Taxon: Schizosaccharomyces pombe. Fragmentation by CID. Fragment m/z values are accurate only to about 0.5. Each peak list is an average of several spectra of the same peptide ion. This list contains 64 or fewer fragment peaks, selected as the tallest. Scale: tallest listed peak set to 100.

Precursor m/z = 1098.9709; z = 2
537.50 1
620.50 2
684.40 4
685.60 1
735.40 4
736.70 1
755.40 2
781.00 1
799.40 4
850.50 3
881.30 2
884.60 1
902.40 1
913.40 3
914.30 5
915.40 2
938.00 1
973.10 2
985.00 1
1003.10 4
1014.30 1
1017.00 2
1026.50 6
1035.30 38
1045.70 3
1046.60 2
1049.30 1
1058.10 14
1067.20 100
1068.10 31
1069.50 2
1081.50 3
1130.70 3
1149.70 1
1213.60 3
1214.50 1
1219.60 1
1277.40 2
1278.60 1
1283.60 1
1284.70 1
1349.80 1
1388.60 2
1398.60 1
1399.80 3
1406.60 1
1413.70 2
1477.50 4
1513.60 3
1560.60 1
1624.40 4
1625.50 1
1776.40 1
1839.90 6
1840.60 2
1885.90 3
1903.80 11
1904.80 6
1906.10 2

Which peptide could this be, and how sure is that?
STAISLFAEM[Oxidation]TDDDM[Oxidation]KDM[Oxidation]K, 99%

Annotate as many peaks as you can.
y_5 (684.40), y_6 (799.40), y_7 (914.30), y_12 (1477.50), y_13 (1624.40), b_10 (1067.20), b_14 (1513.60), b_17 (1903.80), b_17-H2O (1885.90), y_5 13C (685.60), y_7 13C (915.40), b_10 13C (1068.10), y_13 13C (1625.50), b_17 13C (1904.80)

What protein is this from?
Elongation factor 2 (eft201, O14460), residues 72 to 90.

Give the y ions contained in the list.
y5, y6, y7, y12 and y13.